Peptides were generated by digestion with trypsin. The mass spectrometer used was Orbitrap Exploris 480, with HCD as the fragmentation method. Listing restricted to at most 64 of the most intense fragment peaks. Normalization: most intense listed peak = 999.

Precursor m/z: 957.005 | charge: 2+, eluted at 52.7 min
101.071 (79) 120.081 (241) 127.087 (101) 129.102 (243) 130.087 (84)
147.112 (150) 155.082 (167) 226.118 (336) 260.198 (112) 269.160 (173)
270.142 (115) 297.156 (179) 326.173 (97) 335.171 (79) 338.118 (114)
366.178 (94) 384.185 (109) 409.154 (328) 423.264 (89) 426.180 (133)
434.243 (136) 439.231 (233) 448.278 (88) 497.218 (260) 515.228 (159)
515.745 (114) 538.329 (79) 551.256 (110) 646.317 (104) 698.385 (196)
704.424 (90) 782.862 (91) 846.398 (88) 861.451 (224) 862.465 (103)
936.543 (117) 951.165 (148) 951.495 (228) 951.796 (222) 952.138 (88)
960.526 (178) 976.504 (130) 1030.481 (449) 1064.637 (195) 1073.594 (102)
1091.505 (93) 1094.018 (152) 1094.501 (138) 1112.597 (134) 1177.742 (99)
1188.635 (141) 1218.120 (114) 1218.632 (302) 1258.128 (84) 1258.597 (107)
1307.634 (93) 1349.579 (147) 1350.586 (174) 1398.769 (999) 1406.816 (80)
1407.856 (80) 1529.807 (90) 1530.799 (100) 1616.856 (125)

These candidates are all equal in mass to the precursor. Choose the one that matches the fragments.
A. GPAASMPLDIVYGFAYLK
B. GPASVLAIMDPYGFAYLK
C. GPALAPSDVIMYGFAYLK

GPAASMPLDIVYGFAYLK, candidate A. b and y ions matched: 16 for A, 7 for B and 7 for C.

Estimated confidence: 0.90
Marked peaks: y1 147.112 | y2 260.198 | y3 423.264 | y6 698.385 | y7 861.451 | y8 960.526 | y9 1073.594 | y10 1188.635 | y12 1398.769 | y13 1529.807 | y14 1616.856 | b2 155.082 | b3 226.118 | b4 297.156 | b5 384.185 | b6 515.228 | y1-18 129.102 | y1-17 130.087 | b5-18 366.178 | b6-18 497.218 | a2 127.087 | a4 269.160 | int PLD 326.173 | F immonium 120.081 | y13 M+1 1530.799